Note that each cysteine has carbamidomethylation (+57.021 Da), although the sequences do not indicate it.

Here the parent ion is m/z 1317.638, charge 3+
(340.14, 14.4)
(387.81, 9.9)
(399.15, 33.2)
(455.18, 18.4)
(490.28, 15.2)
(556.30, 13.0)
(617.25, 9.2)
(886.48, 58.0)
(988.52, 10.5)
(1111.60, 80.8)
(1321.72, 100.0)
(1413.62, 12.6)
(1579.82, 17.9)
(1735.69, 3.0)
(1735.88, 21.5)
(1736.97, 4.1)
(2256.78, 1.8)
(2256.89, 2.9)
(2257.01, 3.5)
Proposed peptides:
#1 (pyro)-QDIDEPADDFATGVTTQVESLGVEEPLPQPAEVEITK, low
Measured neutral mass: 3949.892 Da
Explained peaks: b3 at 340.14 | internal-PADD at 399.15 | b4 at 455.18 | y4 at 490.28 | y10(2+) at 556.30 | internal-PADDFA at 617.25 | y8 at 886.48 | y10 at 1111.60 | y12 at 1321.72 | y14 at 1579.82 | y16 at 1735.88

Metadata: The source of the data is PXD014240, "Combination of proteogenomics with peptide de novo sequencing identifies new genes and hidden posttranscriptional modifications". Derived from Sordaria macrospora. Experimental condition: strain: R19027 (wild type); genotype: wild type; genome: PRJNA391581; material: mycelium; time: 7 days; medium: BMM liquid medium; method: trypsin digestion, pH 8. The peptides result from digestion with trypsin.